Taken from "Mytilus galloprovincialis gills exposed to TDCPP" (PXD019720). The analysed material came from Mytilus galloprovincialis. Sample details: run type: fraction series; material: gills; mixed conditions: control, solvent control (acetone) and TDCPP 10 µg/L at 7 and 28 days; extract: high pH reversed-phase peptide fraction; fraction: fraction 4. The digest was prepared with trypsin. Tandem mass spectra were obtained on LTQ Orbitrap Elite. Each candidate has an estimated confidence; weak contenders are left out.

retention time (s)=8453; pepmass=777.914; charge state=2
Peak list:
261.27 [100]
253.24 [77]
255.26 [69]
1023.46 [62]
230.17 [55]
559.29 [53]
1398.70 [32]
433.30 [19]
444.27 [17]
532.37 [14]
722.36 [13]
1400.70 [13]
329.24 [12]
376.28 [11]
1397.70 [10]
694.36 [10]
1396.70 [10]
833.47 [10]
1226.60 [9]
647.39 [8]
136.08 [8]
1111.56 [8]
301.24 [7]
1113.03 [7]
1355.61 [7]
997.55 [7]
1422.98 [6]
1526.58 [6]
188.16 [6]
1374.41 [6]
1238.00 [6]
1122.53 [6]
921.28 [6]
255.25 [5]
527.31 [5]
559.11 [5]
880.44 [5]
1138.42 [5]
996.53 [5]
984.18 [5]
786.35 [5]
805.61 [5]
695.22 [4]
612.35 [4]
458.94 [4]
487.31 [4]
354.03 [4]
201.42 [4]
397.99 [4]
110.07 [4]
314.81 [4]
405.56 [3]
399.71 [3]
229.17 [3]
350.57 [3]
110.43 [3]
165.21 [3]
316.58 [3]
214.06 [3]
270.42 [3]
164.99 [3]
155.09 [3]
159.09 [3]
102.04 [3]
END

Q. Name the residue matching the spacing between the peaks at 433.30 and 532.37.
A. Delta = 99.07; match: valine (V) (residue mass 99.07).

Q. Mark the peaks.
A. 136.08 is Y immonium, 159.09 is W immonium, 230.17 is tag ion, 301.24 is a1, 329.24 is b1, 376.28 is y1, 433.30 is y2, 444.27 is b2, 532.37 is y3, 559.29 is b3, 647.39 is y4, 694.36 is a4, 722.36 is b4, 833.47 is y5, 996.53 is y6, 1023.46 is b6, 1111.56 is y7, 1122.53 is b7, 1226.60 is y8

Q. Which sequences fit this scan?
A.
1) (+229.16)-VDDYWDVGK(+229.16) (99%)

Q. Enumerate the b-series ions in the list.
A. b1, b2, b3, b4, b6 and b7.

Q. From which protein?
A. Dynein heavy chain, axonemal (MGAL_10B021049, A0A8B6GFB5), residues 2927 to 2935 (not unique: other genes encoding it, 1).